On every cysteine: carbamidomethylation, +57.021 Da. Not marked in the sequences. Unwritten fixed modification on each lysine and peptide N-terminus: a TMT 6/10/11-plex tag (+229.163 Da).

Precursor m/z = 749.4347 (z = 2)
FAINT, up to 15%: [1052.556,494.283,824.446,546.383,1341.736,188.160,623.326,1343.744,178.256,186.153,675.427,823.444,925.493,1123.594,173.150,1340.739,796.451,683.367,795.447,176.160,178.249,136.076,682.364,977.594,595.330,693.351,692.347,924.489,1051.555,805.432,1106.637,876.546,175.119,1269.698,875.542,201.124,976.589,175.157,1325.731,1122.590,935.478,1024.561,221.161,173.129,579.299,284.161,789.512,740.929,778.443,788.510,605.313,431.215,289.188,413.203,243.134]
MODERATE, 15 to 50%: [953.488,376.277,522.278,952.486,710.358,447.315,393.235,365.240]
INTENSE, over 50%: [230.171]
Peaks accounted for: 376.277 (y1), 447.315 (y2), 546.383 (y3), 675.427 (y4), 788.510 (y5), 875.542 (y6), 976.589 (y7), 393.235 (b1), 522.278 (b2), 623.326 (b3), 710.358 (b4), 823.444 (b5), 952.486 (b6), 1051.555 (b7), 1122.590 (b8), 605.313 (b3-18), 692.347 (b4-18), 805.432 (b5-18), 365.240 (a1), 494.283 (a2), 595.330 (a3), 682.364 (a4), 795.447 (a5), 924.489 (a6), 173.129 (internal SL-28), 201.124 (internal SL), 243.134 (internal LE), 431.215 (internal ETSL), 136.076 (immonium Y), 230.171 (whole tag), 796.451 (a5 isotope)
Call: YETSLEVAK
Match confidence: 99%
Elemental formula: C62[13C]8H114N12[15N]2O21; Error: +3.8 ppm; Share of listed intensity explained: 62%; Bonds covered: 8 of 8; From protein: Putative cell wall binding repeat 2-containing protein (Dhaf_4482, B8FWI5); Position in protein: 238-246; Measured neutral mass: 1496.855 Da; Order not fixed by the main ion series: none

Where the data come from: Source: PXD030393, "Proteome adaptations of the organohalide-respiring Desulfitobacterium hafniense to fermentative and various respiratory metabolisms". Sample: Desulfitobacterium hafniense DCB-2. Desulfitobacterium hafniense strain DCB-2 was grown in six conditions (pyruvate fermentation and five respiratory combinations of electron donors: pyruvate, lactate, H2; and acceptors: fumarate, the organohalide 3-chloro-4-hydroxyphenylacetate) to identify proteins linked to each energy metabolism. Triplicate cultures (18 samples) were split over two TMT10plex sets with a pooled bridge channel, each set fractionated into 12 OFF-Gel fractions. Proteins were proteolysed with trypsin. The spectra come from Orbitrap Fusion Lumos, and fragmentation was by HCD.